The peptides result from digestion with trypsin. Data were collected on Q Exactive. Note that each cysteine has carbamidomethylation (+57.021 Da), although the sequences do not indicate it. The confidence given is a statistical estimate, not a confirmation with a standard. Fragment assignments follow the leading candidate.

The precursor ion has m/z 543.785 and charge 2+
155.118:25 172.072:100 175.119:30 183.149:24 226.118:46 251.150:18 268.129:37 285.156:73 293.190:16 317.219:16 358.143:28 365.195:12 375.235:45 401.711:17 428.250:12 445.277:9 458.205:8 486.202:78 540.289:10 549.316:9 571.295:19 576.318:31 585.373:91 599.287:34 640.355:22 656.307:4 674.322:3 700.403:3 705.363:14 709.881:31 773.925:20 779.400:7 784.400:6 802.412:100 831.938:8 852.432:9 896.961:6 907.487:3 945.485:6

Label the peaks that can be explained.
317.22 -> y3, 445.28 -> y4, 576.32 -> y5, 705.36 -> y6, 802.41 -> y7, 401.71 -> y7²⁺, 172.07 -> b2, 285.16 -> b3, 428.25 -> y4-NH3, 784.40 -> y7-H2O, 268.13 -> b3-NH3, 358.14 -> int(PEM), 486.20 -> int(PEMQ), 599.29 -> int(PEMQI), 656.31 -> int(PEMQIG)

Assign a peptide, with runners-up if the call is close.
NGIPEMQIGK
Confidence: 0.99